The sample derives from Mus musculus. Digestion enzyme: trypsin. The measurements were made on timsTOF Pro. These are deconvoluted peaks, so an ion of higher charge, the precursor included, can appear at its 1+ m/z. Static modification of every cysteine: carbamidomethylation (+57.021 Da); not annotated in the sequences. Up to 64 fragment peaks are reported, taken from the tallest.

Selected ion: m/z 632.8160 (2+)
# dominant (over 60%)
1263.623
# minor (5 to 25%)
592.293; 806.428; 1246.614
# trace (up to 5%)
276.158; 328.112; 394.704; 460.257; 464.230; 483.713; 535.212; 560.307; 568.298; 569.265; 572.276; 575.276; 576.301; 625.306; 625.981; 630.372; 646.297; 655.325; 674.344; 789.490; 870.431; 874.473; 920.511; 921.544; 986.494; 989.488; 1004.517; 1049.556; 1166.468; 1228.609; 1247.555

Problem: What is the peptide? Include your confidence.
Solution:
  ESELK(hib)QSTEK - 90%

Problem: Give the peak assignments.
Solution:
276.158,y2
464.230,y4
592.293,y5
806.428,y6
460.257,y7++
568.298,y9++
989.488,b8
575.276,y5-NH3
394.704,y6-H2O++
328.112,b3-H2O
655.325,b5-H2O
870.431,b7-H2O

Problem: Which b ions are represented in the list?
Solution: b8.

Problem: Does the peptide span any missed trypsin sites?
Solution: It has none.